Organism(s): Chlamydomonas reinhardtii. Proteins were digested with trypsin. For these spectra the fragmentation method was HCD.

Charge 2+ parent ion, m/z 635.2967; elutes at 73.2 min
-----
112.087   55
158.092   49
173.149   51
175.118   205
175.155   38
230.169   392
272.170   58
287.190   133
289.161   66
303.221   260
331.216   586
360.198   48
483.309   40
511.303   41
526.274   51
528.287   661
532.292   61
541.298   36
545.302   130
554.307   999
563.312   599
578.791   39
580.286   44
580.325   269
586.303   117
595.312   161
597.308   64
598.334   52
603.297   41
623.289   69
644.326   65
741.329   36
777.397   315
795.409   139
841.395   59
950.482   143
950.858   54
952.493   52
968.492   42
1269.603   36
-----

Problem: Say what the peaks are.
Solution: 175.118: y1, 289.161: y3, 360.198: y4, 528.287: y6, 331.216: b1, 158.092: y1-NH3, 597.308: y7-H3PO4, 841.395: y9-H3PO4, 511.303: b3-CH4SO, 644.326: b4-H3PO4, 303.221: a1, 586.303: parent-H3PO4++, 603.297: parent-CH4SO++, 112.087: immonium R-NH3, 230.169: whole tag

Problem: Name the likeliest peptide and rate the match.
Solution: (tmt)-TPM(ox)S(ph)PAAGGR
How sure: 0.99
Could also be: none

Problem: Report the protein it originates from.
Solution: Flagellar associated protein (CHLRE_10g454700v5, A0A2K3DBF1), residues 609 to 618.

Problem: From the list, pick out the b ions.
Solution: b1.

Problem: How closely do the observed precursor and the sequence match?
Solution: Referenced to the computed m/z of 635.2966, the error is +0.1 ppm.